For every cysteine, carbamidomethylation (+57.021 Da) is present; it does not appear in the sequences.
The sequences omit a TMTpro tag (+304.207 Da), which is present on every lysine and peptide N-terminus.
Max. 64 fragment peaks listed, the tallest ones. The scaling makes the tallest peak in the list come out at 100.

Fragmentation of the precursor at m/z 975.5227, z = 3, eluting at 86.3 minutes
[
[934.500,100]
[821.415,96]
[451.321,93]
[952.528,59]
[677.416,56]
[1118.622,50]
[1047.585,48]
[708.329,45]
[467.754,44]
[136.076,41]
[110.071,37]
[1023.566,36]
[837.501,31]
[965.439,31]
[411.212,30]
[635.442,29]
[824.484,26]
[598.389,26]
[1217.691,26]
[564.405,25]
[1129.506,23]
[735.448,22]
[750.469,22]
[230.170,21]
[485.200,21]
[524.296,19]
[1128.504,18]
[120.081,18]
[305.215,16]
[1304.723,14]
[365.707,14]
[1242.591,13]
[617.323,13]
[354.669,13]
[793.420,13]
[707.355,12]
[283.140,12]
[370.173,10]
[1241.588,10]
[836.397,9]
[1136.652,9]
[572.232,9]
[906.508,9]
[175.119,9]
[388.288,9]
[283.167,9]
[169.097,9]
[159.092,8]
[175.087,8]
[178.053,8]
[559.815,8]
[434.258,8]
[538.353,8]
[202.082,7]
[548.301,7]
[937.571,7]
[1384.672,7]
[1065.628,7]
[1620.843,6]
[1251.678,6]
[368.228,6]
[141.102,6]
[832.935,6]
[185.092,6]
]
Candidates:
  ENCLILAVSPANSDLAN[Deamidated]SDALK, probability 0.99
Calculated monoisotopic mass: 2923.5458 Da; Precursor error: +0.2 ppm; Explained intensity: 58%; Source protein: Dynamin-1 (Dnm1, P39053); Location: 167-188; Residues the ladder does not order: P10-S13
Assignments: 451.32 y1, 564.41 y2, 635.44 y3, 750.47 y4, 837.50 y5, 952.53 y6, 1023.57 y7, 1136.65 y8, 1251.68 y9, 1620.84 y13, 434.26 b1, 548.30 b2, 708.33 b3, 821.42 b4, 934.50 b5, 1047.59 b6, 1118.62 b7, 1217.69 b8, 1304.72 b9, 793.42 a4, 906.51 a5, 141.10 PA-CO internal, 169.10 PA internal, 185.09 SP internal, 202.08 NS internal, 283.14 PAN internal, 370.17 SPAN internal, 485.20 PANSD internal, 305.22 intact tag

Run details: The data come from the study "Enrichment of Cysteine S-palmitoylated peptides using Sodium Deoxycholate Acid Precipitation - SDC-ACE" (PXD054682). Species in the dataset: Acyrthosiphon pisum and Mus musculus. Proteins were proteolysed with trypsin. MS/MS fragmentation: HCD.